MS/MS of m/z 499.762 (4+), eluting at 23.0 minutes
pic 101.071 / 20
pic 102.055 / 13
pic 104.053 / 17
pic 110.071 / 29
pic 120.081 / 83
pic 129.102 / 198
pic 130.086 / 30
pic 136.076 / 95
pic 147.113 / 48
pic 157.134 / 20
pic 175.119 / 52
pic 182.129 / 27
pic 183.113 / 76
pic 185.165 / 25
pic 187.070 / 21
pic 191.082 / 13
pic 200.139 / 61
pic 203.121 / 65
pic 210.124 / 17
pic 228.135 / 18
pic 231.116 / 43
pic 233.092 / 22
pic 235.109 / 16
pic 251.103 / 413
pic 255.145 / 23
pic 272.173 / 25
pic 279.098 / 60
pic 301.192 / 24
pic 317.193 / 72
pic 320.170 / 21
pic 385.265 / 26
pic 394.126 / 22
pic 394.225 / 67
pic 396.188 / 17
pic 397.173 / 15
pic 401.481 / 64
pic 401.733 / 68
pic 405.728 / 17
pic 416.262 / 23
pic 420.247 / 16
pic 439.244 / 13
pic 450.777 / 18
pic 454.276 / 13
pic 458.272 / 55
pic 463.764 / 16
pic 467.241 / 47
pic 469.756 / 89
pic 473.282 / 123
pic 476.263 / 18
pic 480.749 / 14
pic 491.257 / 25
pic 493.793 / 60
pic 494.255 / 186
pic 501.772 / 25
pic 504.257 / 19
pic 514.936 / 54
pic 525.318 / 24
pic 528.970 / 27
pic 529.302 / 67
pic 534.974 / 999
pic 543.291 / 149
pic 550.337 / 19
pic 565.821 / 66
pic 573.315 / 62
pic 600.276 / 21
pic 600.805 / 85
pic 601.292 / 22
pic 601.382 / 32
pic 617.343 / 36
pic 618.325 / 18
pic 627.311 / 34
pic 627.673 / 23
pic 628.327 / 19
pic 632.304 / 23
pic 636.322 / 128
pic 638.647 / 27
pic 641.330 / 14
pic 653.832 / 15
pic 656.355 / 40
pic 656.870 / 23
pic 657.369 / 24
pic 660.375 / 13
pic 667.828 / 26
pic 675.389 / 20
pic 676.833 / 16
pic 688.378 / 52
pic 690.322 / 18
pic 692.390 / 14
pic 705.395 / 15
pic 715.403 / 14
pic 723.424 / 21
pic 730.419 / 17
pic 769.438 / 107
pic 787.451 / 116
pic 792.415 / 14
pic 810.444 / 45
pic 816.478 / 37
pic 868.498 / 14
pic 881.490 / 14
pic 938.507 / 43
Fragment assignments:
175.12	y1
317.19	y3
416.26	y4
473.28	y5
601.38	y6
301.19	y6^2
730.42	y7
787.45	y8
394.23	y8^2
458.27	y9^2
493.79	y10^2
550.34	y11^2
675.39	y13^2
534.97	y15^3
401.48	y15^4
573.32	y16^3
627.67	y17^3
279.10	b2
394.13	b3
769.44	y8-H2O
251.10	a2
187.07	internal GE
200.14	internal AK
228.14	internal GVA
504.26	internal PRSY
617.34	internal PRSYL
688.38	internal PRSYLA
102.06	E immonium
136.08	Y immonium
401.73	y15^4 iso1
Interpretation: DYDPRSYLAKGEKGVAAR [very strong, 99%]
Modified residues: none
Theoretical neutral mass: 1995.0174 Da
Share of listed intensity explained: 52%
Bonds covered: 14 of 17
Taxon: Akkermansia muciniphila
Precursor neutral mass: 1995.019 Da
Residues whose order the peaks leave open: P4-R5, S6-Y7

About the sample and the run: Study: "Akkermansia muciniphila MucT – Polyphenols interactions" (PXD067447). Origin (species): Akkermansia muciniphila ATCC BAA-835. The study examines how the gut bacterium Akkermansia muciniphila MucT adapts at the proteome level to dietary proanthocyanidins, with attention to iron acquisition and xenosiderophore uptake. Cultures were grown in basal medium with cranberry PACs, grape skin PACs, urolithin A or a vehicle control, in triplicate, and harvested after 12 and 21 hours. Conditions of this sample: strain: MucT (ATCC BAA-835); material: cells; medium: basal medium; treatment: vehicle control; time: 12 h. Enzyme: trypsin. MS/MS on Orbitrap Exploris 480, fragmentation by HCD.